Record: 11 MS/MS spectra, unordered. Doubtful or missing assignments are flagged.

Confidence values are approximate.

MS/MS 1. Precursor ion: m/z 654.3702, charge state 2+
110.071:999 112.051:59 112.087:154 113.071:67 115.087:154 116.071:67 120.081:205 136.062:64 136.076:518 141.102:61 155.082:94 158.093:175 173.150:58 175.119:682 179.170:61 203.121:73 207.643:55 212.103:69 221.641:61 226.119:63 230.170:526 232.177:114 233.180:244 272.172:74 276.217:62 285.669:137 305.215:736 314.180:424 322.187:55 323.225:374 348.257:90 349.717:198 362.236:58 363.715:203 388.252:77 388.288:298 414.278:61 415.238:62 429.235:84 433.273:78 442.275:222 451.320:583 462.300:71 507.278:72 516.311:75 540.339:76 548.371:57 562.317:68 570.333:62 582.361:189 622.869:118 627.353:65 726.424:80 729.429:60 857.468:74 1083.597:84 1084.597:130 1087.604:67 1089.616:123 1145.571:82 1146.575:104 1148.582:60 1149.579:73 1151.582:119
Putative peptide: [TMTpro]-SRSGSSPGLR
Chance of being right: 0.55
Peak assignments:
110.071 999 ?
112.051 59 ?
112.087 154 immonium R-NH3
113.071 67 ?
115.087 154 ?
116.071 67 ?
120.081 205 ?
136.062 64 ?
136.076 518 ?
141.102 61 ?
155.082 94 ?
158.093 175 y1-NH3
173.150 58 ?
175.119 682 y1
179.170 61 ?
203.121 73 ?
207.643 55 ?
212.103 69 ?
221.641 61 ?
226.119 63 ?
230.170 526 ?
232.177 114 ?
233.180 244 ?
272.172 74 ?
276.217 62 ?
285.669 137 ?
305.215 736 cleaved tag
314.180 424 ?
322.187 55 ?
323.225 374 ?
348.257 90 ?
349.717 198 ?
362.236 58 ?
363.715 203 ?
388.252 77 ?
388.288 298 ?
414.278 61 ?
415.238 62 ?
429.235 84 ?
433.273 78 ?
442.275 222 y4
451.320 583 ?
462.300 71 ?
507.278 72 ?
516.311 75 ?
540.339 76 ?
548.371 57 ?
562.317 68 ?
570.333 62 ?
582.361 189 ?
622.869 118 ?
627.353 65 ?
726.424 80 ?
729.429 60 ?
857.468 74 ?
1083.597 84 ?
1084.597 130 ?
1087.604 67 ?
1089.616 123 ?
1145.571 82 ?
1146.575 104 ?
1148.582 60 ?
1149.579 73 ?
1151.582 119 ?

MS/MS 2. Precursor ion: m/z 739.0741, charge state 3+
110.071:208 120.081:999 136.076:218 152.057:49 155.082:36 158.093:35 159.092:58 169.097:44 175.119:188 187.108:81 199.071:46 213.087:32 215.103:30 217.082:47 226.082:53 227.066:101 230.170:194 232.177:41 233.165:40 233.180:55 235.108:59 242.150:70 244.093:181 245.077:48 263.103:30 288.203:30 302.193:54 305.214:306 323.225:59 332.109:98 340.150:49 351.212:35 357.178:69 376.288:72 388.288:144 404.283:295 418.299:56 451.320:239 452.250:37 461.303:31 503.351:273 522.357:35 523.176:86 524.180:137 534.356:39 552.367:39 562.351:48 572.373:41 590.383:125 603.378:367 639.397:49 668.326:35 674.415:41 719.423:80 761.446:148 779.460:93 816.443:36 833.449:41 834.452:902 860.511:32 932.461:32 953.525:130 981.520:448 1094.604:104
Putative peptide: [TMTpro]-HGYYRIQTAEGSPK[TMTpro]
Chance of being right: 0.35
Peak assignments:
110.071 208 immonium H
120.081 999 ?
136.076 218 immonium Y
152.057 49 ?
155.082 36 ?
158.093 35 ?
159.092 58 ?
169.097 44 ?
175.119 188 ?
187.108 81 ?
199.071 46 ?
213.087 32 ?
215.103 30 ?
217.082 47 ?
226.082 53 ?
227.066 101 ?
230.170 194 ?
232.177 41 ?
233.165 40 ?
233.180 55 ?
235.108 59 ?
242.150 70 ?
244.093 181 ?
245.077 48 ?
263.103 30 ?
288.203 30 ?
302.193 54 ?
305.214 306 cleaved tag
323.225 59 ?
332.109 98 ?
340.150 49 ?
351.212 35 ?
357.178 69 ?
376.288 72 ?
388.288 144 ?
404.283 295 ?
418.299 56 ?
451.320 239 y1
452.250 37 ?
461.303 31 ?
503.351 273 ?
522.357 35 ?
523.176 86 ?
524.180 137 ?
534.356 39 ?
552.367 39 ?
562.351 48 ?
572.373 41 ?
590.383 125 ?
603.378 367 ?
639.397 49 ?
668.326 35 ?
674.415 41 y4-H2O
719.423 80 ?
761.446 148 ?
779.460 93 ?
816.443 36 ?
833.449 41 ?
834.452 902 ?
860.511 32 ?
932.461 32 ?
953.525 130 a5
981.520 448 b5
1094.604 104 b6

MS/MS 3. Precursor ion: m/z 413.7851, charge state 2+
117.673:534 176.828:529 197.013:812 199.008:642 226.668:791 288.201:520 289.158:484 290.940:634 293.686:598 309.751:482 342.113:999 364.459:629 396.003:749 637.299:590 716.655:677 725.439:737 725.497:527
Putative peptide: unassigned

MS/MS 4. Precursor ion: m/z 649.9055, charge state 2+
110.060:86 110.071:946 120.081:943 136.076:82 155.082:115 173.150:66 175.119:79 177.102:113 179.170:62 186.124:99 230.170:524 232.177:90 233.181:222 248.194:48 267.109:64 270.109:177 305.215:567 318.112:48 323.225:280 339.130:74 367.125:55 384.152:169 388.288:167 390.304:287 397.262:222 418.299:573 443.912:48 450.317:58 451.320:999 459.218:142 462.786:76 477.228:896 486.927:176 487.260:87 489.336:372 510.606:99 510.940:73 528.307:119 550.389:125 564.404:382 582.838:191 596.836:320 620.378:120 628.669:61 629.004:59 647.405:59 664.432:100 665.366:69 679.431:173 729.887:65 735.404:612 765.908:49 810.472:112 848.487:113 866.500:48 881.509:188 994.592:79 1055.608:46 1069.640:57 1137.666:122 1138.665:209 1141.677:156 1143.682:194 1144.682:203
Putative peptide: none found

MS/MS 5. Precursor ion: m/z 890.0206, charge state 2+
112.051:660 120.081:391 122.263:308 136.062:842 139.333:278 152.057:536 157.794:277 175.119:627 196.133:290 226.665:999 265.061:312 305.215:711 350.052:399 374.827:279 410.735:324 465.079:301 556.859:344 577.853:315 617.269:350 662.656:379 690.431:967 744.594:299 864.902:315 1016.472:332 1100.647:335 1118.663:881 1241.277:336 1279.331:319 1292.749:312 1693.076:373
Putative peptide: no reliable match

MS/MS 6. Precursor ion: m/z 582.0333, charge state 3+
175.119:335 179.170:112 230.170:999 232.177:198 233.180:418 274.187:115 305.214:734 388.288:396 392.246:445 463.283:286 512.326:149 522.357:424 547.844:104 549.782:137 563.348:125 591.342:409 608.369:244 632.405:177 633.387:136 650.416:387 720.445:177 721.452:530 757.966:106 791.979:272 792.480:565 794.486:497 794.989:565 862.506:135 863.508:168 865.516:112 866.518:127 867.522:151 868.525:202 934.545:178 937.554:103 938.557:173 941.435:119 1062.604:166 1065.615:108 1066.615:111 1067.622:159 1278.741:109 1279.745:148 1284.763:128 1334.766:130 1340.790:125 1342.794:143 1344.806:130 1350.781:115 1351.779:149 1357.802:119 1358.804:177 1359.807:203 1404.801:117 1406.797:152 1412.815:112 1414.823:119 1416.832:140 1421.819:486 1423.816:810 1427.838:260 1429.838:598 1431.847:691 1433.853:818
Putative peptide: [TMTpro]-SK[TMTpro]EATPAK[TMTpro]
Chance of being right: 0.35
Peak assignments:
175.119 335 ?
179.170 112 ?
230.170 999 ?
232.177 198 ?
233.180 418 ?
274.187 115 ?
305.214 734 cleaved tag
388.288 396 ?
392.246 445 b1
463.283 286 ?
512.326 149 ?
522.357 424 y2
547.844 104 ?
549.782 137 ?
563.348 125 b5(2+)
591.342 409 ?
608.369 244 ?
632.405 177 ?
633.387 136 ?
650.416 387 ?
720.445 177 y4
721.452 530 ?
757.966 106 ?
791.979 272 ?
792.480 565 ?
794.486 497 ?
794.989 565 ?
862.506 135 ?
863.508 168 ?
865.516 112 ?
866.518 127 ?
867.522 151 ?
868.525 202 ?
934.545 178 ?
937.554 103 ?
938.557 173 ?
941.435 119 ?
1062.604 166 ?
1065.615 108 ?
1066.615 111 ?
1067.622 159 ?
1278.741 109 ?
1279.745 148 ?
1284.763 128 ?
1334.766 130 ?
1340.790 125 ?
1342.794 143 ?
1344.806 130 ?
1350.781 115 ?
1351.779 149 ?
1357.802 119 ?
1358.804 177 ?
1359.807 203 ?
1404.801 117 ?
1406.797 152 ?
1412.815 112 ?
1414.823 119 ?
1416.832 140 ?
1421.819 486 ?
1423.816 810 ?
1427.838 260 ?
1429.838 598 ?
1431.847 691 ?
1433.853 818 ?

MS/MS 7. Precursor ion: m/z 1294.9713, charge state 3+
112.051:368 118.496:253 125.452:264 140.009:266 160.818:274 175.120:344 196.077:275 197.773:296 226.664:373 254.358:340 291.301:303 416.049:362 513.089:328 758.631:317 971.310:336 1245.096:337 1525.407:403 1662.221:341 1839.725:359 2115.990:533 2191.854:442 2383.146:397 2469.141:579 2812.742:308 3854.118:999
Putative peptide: none found

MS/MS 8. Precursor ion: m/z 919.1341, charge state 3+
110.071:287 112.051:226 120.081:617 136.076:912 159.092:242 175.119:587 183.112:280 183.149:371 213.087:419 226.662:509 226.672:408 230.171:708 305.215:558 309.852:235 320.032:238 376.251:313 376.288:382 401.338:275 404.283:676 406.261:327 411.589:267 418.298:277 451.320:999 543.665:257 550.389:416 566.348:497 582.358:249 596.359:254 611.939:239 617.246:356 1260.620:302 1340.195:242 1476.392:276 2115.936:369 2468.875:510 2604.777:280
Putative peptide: unknown

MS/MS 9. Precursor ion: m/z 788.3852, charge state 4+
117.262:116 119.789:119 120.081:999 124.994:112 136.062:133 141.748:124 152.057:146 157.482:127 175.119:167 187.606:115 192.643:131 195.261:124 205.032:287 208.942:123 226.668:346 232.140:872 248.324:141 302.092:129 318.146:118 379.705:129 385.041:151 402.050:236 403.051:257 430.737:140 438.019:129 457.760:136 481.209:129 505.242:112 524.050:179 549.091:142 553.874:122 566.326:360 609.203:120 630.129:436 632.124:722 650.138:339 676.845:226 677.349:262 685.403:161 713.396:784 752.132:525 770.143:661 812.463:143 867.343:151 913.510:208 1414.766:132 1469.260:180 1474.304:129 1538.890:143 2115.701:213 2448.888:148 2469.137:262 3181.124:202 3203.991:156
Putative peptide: unassigned

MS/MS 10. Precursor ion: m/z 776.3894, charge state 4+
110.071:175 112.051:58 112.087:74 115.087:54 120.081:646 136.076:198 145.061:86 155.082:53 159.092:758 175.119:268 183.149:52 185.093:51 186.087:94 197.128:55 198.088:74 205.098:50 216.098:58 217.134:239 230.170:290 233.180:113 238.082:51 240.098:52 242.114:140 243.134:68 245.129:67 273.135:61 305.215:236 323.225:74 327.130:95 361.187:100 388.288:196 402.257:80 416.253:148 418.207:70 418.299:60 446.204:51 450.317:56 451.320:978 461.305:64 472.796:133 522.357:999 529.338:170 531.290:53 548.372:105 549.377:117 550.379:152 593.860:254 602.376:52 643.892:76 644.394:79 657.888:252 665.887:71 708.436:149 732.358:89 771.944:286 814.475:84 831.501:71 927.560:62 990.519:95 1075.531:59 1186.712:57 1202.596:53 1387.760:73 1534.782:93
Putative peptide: unknown

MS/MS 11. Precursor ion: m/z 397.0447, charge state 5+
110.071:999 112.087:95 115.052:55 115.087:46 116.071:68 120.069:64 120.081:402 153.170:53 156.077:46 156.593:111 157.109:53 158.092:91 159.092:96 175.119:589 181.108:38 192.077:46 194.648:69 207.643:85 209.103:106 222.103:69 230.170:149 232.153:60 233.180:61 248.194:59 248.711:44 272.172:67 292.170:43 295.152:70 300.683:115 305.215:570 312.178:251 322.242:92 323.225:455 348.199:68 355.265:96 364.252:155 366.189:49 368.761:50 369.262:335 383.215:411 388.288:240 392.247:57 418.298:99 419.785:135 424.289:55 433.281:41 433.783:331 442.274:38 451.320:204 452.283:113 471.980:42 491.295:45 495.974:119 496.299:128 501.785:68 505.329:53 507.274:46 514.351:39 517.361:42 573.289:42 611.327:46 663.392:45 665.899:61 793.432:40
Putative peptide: unidentified

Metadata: Taxonomy: Homo sapiens. LNCaP nuclear lysates treated with RNA ligands; SPROX, TPP or triple helix pulldown; iFASP digestion, TMT 16-plex labelling, offline C18 cleanup; LC-MS/MS on Orbitrap Exploris 480. Digested with trypsin. The peptide ions were fragmented by HCD; the mass spectrometer was Orbitrap Exploris 480.